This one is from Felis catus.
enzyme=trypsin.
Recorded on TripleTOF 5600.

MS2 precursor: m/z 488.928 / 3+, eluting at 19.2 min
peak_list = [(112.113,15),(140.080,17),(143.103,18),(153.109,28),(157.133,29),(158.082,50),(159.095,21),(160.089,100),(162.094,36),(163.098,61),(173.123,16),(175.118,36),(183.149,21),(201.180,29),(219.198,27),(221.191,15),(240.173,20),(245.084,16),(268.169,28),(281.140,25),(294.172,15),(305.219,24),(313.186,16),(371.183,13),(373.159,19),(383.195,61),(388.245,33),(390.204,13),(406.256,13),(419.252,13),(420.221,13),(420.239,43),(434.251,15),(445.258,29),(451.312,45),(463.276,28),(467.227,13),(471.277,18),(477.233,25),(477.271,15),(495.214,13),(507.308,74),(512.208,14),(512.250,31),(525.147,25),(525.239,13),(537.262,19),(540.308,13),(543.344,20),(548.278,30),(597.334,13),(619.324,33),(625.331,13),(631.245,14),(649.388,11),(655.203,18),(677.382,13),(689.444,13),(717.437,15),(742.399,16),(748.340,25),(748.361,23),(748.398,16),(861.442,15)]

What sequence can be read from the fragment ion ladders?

Precursor record: m/z 488.928 | charge 3+ | neutral mass 1463.762 Da.

Stepping through the y ions from the C-terminus, beginning from water plus a proton (19.018):
y1 175.118: +156.100 = R
y ion 390.204: +215.086 = a mass that would fit N + T, or Q + S
y ion 477.233: +87.029 = S
y ion 548.278: +71.045 = A
y ion 619.324: +71.046 = A
y ion 748.361: +129.037 = E
y ion 861.442: +113.081 = L/I
Last y ion to whole peptide (MH+): 603.33 = residues not identified by this step

We read the b series from the N-terminus, starting from a proton (1.007):
b1 406.256: +405.249 = T with the terminal +304.21
b2 507.308: +101.052 = T
b4 717.437: +210.129 = a mass that would fit L/I + P

From b 507.308, y 861.442 and the neutral mass: 97.03 = P

The steps fix [iTRAQ8plex]-TTPLEAAS<gap 215.086>R, where a mass stands for residues that they leave open. L stands for leucine or isoleucine, which have the same mass.

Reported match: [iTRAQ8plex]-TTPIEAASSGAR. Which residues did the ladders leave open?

- SGA: calculated 215.091, observed 215.086
The whole peptide comes to 1463.789 Da, against 1463.762 measured.

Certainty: high, 99%
Peak identities: 175.118 is y1 +R | 390.204 is y4 +SGA | 477.233 is y5 +S | 548.278 is y6 +A | 619.324 is y7 +A | 748.361 is y8 +E | 861.442 is y9 +I | 406.256 is b1 +[iTRAQ8plex]-T | 507.308 is b2 +T | 717.437 is b4 +PI | 689.444 is a4